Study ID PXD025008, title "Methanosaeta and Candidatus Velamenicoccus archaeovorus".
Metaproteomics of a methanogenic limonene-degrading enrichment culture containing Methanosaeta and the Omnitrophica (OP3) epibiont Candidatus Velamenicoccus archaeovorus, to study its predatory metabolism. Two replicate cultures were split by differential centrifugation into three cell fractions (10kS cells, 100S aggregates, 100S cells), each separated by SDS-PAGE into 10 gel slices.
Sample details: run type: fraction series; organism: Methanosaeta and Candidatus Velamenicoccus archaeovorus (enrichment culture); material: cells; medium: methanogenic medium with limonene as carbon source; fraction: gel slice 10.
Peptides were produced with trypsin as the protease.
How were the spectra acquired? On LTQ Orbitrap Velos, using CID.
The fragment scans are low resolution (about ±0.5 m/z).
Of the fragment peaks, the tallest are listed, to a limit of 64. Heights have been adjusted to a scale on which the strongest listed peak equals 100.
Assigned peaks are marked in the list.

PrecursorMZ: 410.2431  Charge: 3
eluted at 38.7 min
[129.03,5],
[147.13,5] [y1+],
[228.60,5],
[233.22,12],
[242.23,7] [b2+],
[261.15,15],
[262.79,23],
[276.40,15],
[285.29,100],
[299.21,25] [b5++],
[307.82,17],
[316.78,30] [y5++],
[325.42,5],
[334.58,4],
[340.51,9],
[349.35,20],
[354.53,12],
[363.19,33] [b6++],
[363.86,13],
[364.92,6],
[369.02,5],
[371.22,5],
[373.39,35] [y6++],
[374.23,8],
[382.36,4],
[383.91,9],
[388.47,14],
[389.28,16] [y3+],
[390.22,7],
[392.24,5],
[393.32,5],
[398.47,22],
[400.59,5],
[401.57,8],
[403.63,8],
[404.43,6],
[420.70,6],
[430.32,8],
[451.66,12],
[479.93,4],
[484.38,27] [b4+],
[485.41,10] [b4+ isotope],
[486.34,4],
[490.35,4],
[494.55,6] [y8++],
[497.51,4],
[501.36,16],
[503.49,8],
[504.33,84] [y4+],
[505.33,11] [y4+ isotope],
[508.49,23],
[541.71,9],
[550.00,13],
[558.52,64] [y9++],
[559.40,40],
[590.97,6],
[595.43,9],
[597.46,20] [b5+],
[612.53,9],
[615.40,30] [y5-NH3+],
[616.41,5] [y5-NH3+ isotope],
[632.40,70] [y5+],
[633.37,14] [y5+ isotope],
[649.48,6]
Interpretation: LKEILQDIEK
Confidence: high, 99%
Theoretical neutral mass: 1227.7075 Da | Explained intensity: 47% | Observed mass: 1227.707 Da | Stretches of unproven order: E3-I4, I8-E9